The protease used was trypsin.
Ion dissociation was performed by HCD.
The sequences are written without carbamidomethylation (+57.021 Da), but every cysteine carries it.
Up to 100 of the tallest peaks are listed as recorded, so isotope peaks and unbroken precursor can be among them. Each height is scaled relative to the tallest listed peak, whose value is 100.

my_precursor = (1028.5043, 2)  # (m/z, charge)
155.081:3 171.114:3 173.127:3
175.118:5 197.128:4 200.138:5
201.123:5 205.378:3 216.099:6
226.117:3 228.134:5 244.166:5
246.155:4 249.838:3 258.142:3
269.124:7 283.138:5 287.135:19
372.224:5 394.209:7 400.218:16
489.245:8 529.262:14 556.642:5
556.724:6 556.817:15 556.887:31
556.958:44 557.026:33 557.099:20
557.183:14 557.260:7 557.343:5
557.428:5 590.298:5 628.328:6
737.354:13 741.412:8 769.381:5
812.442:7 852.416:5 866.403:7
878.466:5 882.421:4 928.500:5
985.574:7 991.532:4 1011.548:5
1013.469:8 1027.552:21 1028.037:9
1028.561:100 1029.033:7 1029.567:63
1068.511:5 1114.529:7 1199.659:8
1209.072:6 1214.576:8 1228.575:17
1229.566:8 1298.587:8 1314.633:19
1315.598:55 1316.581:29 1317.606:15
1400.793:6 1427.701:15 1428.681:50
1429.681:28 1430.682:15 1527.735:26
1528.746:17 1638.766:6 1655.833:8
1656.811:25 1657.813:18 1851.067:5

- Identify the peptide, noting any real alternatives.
    ATNIEVLSNTFQ(+0.98)FTNEAR | near certain

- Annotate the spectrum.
  1315.60	y(11)
1428.68	y(12)
1429.68	y(12)+i
1527.74	y(13)
1656.81	y(14)
287.14	b(3)
1657.81	y(14)+i
1228.58	y(10)
1528.75	y(13)+i
400.22	b(4)
1430.68	y(12)+2i
529.26	b(5)
737.35	y(6)
1013.47	y(8)
1298.59	y(11)-NH3
489.25	y(4)
741.41	b(7)
866.40	y(7)
269.12	b(3)-H2O
1114.53	y(9)
1638.77	y(14)-H2O
628.33	b(6)
216.10	internal TN
228.13	internal NI
372.22	a(4)
200.14	internal NI-CO
201.12	internal LS
590.30	y(5)
175.12	y(1)
246.16	y(2)
155.08	b(2)-H2O
173.13	internal LS-CO

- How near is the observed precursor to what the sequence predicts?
  The error is +1.5 ppm relative to the theoretical m/z of 1028.5027.

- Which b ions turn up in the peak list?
  b3, b4, b5, b6 and b7.

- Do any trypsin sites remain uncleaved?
  No, none.

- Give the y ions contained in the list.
  y1, y2, y4, y5, y6, y7, y8, y9, y10, y11, y12, y13 and y14.